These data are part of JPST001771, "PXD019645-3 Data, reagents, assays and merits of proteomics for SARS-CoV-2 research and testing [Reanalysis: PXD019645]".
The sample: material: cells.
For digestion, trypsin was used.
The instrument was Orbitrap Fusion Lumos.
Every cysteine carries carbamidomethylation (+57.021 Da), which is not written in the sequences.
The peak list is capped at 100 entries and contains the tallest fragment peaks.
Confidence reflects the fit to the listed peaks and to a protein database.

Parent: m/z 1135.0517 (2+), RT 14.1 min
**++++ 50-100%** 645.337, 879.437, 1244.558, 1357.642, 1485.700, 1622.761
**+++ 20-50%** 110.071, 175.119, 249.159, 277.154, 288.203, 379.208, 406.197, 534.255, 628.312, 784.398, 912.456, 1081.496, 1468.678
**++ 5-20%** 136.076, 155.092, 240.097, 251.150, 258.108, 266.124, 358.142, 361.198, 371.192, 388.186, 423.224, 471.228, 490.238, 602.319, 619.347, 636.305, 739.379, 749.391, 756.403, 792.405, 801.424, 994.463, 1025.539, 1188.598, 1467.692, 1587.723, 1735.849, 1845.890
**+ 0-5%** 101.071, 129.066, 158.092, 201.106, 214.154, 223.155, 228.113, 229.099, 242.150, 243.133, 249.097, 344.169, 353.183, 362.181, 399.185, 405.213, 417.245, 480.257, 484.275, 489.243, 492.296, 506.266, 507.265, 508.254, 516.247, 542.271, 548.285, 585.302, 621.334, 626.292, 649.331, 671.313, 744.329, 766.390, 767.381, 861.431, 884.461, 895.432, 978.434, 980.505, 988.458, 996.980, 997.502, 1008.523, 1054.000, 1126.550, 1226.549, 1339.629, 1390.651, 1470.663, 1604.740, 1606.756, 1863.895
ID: YLEQLHQLYSDSFPMELR (confidence 99%)
Chemical formula: C103H153N25O31S | Calculated mass: 2268.0885 Da | Mass error: +0.2 ppm | Matched intensity: 87% | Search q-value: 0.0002
Peaks accounted for: 175.119 = y1, 288.203 = y2, 417.245 = y3, 548.285 = y4, 645.337 = y5, 792.405 = y6, 879.437 = y7, 994.463 = y8, 1081.496 = y9, 1244.558 = y10, 1357.642 = y11, 1485.700 = y12, 1622.761 = y13, 1735.849 = y14, 1863.895 = y15, 996.980 = y16^2, 277.154 = b2, 406.197 = b3, 534.255 = b4, 784.398 = b6, 912.456 = b7, 1025.539 = b8, 1188.598 = b9, 1390.651 = b11, 158.092 = y1-17, 628.312 = y5-17, 861.431 = y7-18, 1226.549 = y10-18, 1339.629 = y11-18, 1467.692 = y12-18, 1468.678 = y12-17, 1604.740 = y13-18, 1845.890 = y15-18, 988.458 = y16-17^2, 388.186 = b3-18, 516.247 = b4-18, 766.390 = b6-18, 895.432 = b7-17, 1606.756 = b13-18, 249.159 = a2, 756.403 = a6, 884.461 = a7, 201.106 = internal-PM-28, 214.154 = internal-QL-28, 223.155 = internal-LH-28, 229.099 = internal-PM, 240.097 = internal-EQ-18, 242.150 = internal-QL, 243.133 = internal-LE, 251.150 = internal-LH, 258.108 = internal-EQ, 266.124 = internal-HQ, 353.183 = internal-LEQ-18, 358.142 = internal-PME, 371.192 = internal-LEQ, 379.208 = internal-QLH, 405.213 = internal-QLY, 471.228 = internal-PMEL, 484.275 = internal-LEQL, 492.296 = internal-LHQL, 507.265 = internal-QLHQ, 508.254 = internal-EQLH, 542.271 = internal-HQLY, 101.071 = immonium Q, 110.071 = immonium H, 136.076 = immonium Y